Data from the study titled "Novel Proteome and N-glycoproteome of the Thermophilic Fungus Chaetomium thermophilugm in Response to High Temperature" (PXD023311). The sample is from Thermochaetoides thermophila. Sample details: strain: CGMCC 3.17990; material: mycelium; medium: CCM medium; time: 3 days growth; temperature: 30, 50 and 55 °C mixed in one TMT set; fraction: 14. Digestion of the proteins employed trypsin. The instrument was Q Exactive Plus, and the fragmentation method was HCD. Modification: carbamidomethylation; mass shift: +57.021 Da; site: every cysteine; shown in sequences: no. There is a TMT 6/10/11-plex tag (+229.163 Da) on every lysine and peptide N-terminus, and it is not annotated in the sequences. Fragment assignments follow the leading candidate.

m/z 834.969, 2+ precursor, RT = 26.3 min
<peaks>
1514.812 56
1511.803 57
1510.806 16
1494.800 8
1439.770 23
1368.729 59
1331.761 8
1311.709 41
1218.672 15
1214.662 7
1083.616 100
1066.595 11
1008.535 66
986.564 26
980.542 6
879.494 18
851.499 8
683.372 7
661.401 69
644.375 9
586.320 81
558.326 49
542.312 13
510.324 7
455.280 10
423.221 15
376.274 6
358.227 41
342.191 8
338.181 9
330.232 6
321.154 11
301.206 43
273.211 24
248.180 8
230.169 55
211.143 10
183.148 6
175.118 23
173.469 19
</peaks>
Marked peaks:
y1 175.118
y2 338.181
y5 661.401
y8 986.564
y9 1083.616
y9 2+ 542.312
y10 1214.662
y11 1311.709
y12 1368.729
b1 301.206
b2 358.227
b3 455.280
b4 586.320
b5 683.372
b7 879.494
b8 1008.535
b10 1218.672
b11 1331.761
y2-NH3 321.154
y5-NH3 644.375
y9-NH3 1066.595
a1 273.211
a2 330.232
a4 558.326
a7 851.499
a8 980.542
PL-CO internal 183.148
PL internal 211.143
PPVE internal 423.221
cleaved tag 230.169
Proposed sequence: AGPMPPVEPLIYR
Conf.: 0.99
Modifications: only the fixed ones
Calculated monoisotopic mass: 1667.9272 Da
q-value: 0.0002
Taxon: Chaetomium thermophilum
Order taken from the database: P6-V7, P9-L10